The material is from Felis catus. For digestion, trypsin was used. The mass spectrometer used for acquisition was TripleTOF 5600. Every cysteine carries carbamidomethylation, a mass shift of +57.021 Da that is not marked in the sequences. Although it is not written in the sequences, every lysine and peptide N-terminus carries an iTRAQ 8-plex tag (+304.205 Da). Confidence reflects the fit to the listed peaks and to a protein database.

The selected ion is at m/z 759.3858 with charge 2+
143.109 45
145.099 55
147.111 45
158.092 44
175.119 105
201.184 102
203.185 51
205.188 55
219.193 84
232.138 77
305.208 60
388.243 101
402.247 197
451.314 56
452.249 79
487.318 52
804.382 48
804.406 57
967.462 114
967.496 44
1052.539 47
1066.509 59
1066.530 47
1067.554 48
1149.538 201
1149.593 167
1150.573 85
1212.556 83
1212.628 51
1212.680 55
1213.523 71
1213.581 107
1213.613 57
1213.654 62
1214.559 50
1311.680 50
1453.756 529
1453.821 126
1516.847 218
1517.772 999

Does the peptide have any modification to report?
Yes. The peptide carries the following: oxidation on M1.

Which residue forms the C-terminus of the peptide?
Arginine, written R.

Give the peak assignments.
158.092 is y1-NH3 | 175.119 is y1 | 232.138 is y2 | 402.247 is y4 | 452.249 is b1 | 487.318 is b2-CH4SO | 804.406 is y7 | 967.462 is y8 | 1052.539 is b6-CH4SO | 1066.530 is y9 | 1517.772 is precursor

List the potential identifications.
M(ox)VYWTDVAGR (firm, 99%)

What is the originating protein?
Nidogen 2 (NID2, A0ABI7WFQ2), residues 1252 to 1261.